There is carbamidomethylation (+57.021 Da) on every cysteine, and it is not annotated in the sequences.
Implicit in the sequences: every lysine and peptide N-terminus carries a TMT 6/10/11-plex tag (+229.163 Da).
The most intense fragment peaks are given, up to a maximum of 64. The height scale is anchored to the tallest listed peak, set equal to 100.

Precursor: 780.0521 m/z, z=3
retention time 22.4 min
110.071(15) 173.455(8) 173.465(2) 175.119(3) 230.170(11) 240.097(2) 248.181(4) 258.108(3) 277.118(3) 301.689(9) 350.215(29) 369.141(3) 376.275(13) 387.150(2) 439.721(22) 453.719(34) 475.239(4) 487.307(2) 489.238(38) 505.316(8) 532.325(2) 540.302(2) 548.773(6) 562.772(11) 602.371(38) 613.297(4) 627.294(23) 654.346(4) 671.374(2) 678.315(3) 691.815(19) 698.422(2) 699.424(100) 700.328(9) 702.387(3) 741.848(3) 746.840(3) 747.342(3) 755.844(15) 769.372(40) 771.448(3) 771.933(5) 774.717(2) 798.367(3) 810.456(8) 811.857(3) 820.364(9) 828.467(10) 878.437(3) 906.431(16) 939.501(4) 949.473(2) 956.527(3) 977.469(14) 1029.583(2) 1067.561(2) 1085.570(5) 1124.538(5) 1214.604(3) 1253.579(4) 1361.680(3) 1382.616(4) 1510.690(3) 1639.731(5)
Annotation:
y4	699.424
y3	602.371
y4^2	350.215
immonium H	110.071
y1	376.275
cleaved tag	230.170
y5	828.467
y3^2	301.689
y5-H2O	810.456
y2	505.316
y7	1085.570
y6-NH3	939.501
b3	654.346
y9	1361.680
int. EQ	258.108
int. FE	277.118
y6	956.527
int. EEQ-H2O	369.141
b10-NH3^2+i	747.342
b10-NH3^2	746.840
y8	1214.604
int. EEQ	387.150
b2	540.302
int. EQ-H2O	240.097
y7-H2O	1067.561
y2-H2O	487.307
Sequence: FYNNHAFEEQEPPEK at M+1, probable, 90%
PTMs: only the fixed ones
Formula: C101[13C]8H155N23[15N]2O32
Monoisotopic mass: 2336.1479 Da
Matched intensity: 46%
Cleavages seen: 11 of 14
Observed mass: 2337.134 Da (M+1 peak)

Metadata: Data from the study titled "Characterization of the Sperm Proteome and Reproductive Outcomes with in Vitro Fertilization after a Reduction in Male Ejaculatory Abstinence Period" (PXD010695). The biological source of the sample is Homo sapiens. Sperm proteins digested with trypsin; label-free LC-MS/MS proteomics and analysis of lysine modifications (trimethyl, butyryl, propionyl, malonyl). The sample: material: sperm from semen; clinical group: normal. Protein digestion was performed with trypsin. MS instrument: Orbitrap Fusion | fragmentation: HCD.